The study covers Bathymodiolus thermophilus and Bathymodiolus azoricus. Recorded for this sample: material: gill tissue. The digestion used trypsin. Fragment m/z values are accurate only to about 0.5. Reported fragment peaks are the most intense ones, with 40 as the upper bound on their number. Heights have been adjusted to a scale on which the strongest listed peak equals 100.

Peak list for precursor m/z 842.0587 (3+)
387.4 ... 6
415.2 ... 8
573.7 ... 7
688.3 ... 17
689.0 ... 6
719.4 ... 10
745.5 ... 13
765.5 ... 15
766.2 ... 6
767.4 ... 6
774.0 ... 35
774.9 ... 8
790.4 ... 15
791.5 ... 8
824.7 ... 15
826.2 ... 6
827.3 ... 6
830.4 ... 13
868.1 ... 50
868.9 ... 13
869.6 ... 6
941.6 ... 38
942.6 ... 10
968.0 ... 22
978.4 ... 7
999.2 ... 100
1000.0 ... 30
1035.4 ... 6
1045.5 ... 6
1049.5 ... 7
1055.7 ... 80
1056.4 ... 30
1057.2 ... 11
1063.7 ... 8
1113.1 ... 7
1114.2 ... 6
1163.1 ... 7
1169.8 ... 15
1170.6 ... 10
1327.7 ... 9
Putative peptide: GEDIIDFGMGNPDQPTPDHIVEK (0.90)
Monoisotopic mass: 2523.1588 Da; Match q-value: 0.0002; Measured neutral mass: 2523.154 Da; Residues the ladder does not order: G1-E2, D3-I4, G8-M9, G10-N11, P12-K23
Ion assignments:
999.2 y18 2+
1055.7 y19 2+
868.1 y16 2+
941.6 y17 2+
774.0 y14 2+
688.3 y12 2+
790.4 b7
1169.8 y21 2+
830.4 y15-H2O 2+ or b8-NH3
745.5 y13 2+ or b14 2+
415.2 b4
791.5 b7 iso1
978.4 b9